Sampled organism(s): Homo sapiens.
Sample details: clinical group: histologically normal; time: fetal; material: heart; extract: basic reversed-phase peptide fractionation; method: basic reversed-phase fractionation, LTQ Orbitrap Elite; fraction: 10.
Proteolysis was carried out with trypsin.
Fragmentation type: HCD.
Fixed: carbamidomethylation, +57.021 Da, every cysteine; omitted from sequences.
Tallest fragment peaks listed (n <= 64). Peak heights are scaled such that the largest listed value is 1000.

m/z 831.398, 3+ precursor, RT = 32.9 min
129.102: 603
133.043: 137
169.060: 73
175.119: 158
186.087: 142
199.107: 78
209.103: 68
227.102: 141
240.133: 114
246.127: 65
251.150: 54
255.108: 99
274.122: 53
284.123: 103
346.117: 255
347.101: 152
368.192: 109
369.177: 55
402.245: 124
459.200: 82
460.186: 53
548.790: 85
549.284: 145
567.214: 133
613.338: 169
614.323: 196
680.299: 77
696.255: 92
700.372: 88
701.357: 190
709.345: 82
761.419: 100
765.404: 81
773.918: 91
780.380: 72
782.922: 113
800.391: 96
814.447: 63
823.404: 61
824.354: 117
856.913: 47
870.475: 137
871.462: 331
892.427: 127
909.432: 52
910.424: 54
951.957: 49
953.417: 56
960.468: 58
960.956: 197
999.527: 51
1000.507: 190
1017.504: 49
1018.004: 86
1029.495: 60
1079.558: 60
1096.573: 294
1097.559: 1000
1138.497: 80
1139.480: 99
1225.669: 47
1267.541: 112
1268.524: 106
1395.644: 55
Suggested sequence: GQCIIHAENDEKPEGLSPN[+0.9840]LNR
ID confidence: 90%
Close rivals: GQCIIHAENDEKPEGLSPNLN[+0.9840]R [5%]
The fragments leave the site open.
Mods: deamidation on N19
Elemental formula: C103H166N32O38S
Monoisotopic mass: 2491.1762 Da
Bonds covered: 17 of 21
Taxon: Homo sapiens
Residues the ladder does not order: G1-Q2, N9-D10, P18-N19, L20-N21
What each peak is (first sequence): immonium C(cam) = 133.043, b2-NH3+ = 169.060, y1+ = 175.119, b2+ = 186.087, PE-CO internal = 199.107, HA internal = 209.103, PE internal = 227.102, CI-CO internal = 246.127, IH internal = 251.150, CI internal = 274.122, PEG internal = 284.123, b3+ = 346.117, y3+ = 402.245, b4+ = 459.200, y10++ = 549.284, y11++ = 613.338, y5+ = 614.323, y6+ = 701.357, b6+ = 709.345, b7+ = 780.380, y7+ = 814.447, y15++ = 856.913, y8+ = 871.462, y16++ = 892.427, b8+ = 909.432, y17-H2O++ = 951.957, y17++ = 960.956, y9+ = 1000.507, y18++ = 1017.504, y18++ isotope = 1018.004, y10-H2O+ = 1079.558, y10+ = 1097.559, b10+ = 1138.497, y11+ = 1225.669, b11+ = 1267.541, b12+ = 1395.644